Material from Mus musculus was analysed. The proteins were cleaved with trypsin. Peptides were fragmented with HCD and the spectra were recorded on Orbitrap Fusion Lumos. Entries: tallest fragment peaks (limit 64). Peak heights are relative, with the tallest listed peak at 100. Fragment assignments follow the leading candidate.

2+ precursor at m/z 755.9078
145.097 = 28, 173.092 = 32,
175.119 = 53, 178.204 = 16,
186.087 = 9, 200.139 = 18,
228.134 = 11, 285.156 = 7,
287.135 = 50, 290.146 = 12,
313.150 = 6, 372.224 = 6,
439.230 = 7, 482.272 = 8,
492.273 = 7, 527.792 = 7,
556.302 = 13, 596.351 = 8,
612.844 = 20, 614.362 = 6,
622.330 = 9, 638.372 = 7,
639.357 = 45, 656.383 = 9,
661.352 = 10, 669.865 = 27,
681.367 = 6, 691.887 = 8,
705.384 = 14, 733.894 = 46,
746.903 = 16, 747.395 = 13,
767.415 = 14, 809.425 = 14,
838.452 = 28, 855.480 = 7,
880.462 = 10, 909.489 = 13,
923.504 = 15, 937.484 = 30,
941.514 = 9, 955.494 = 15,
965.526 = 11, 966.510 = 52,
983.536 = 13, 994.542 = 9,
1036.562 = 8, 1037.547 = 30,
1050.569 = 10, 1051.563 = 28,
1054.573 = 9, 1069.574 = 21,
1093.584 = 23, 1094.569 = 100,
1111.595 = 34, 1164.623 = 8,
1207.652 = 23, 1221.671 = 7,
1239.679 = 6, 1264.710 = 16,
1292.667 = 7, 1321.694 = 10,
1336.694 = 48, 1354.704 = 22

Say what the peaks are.
y1+ at 175.119 | y2+ at 290.146 | y5+ at 656.383 | y7+ at 855.480 | y9+ at 983.536 | y9++ at 492.273 | y10+ at 1054.573 | y10++ at 527.792 | y11+ at 1111.595 | y11++ at 556.302 | y12++ at 612.844 | y13++ at 669.865 | y14++ at 705.384 | b2+ at 173.092 | b3+ at 287.135 | b13+ at 1221.671 | b14+ at 1336.694 | y5-H2O+ at 638.372 | y5-NH3+ at 639.357 | y6-NH3+ at 767.415 | y7-NH3+ at 838.452 | y8-NH3+ at 909.489 | y9-H2O+ at 965.526 | y9-NH3+ at 966.510 | y10-H2O+ at 1036.562 | y10-NH3+ at 1037.547 | y11-H2O+ at 1093.584 | y11-NH3+ at 1094.569 | y12-NH3+ at 1207.652 | y13-NH3+ at 1321.694 | y13-NH3++ at 661.352 | b5-H2O+ at 439.230 | a2+ at 145.097 | p-H2O++ at 746.903 | p-NH3++ at 747.395 | int. AN at 186.087 | int. NL-CO at 200.139 | int. NL at 228.134 | int. NLG at 285.156 | int. PLRD at 482.272

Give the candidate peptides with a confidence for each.
  TANLGAGAAQPLRDR [almost certain]

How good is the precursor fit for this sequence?
Theoretical m/z 755.9079; mass error -0.1 ppm.

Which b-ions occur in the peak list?
b2, b3, b13 and b14.

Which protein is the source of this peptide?
Apolipoprotein E (Apoe, P08226), residues 202 to 216.